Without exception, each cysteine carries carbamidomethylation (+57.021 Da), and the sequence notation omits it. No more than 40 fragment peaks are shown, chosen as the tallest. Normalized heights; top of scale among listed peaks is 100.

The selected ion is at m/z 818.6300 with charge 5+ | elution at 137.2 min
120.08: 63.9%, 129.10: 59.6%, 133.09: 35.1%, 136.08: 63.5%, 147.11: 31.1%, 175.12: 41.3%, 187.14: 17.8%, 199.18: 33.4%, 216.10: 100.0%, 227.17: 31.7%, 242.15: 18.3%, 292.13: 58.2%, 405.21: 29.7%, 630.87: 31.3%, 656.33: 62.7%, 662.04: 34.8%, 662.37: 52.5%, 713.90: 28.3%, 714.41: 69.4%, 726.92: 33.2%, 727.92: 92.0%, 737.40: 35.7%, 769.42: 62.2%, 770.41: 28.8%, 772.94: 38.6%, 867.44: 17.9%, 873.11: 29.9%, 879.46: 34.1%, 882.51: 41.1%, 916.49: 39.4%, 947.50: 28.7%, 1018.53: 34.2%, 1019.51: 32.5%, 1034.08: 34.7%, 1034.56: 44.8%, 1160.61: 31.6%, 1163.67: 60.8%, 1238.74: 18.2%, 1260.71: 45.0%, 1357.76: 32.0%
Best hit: SQTEQ(+0.98)TQPLSLSLKPDPLAHLSMMPPPPALLLAEATHK [toss-up, 40%] or SQTEQTQ(+0.98)PLSLSLKPDPLAHLSMMPPPPALLLAEATHK [toss-up, 40%] or SQTEQTQPLSLSLKPDPLAHLSMMPPPPALLLAEATHK with an M+1 precursor [long shot, 5%]
Protein: Transcription factor 7-like 2 (TCF7L2, Q9NQB0)
Matched peaks for the first candidate: 147.11 = y1; 656.33 = y6; 769.42 = y7; 882.51 = y8; 1163.67 = y11; 1260.71 = y12; 630.87 = y12++; 1357.76 = y13; 727.92 = y14++; 216.10 = b2; 1018.53 = b19++; 129.10 = y1-H2O

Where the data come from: Taxon: Homo sapiens. enzyme=trypsin. Method used for fragmentation: HCD.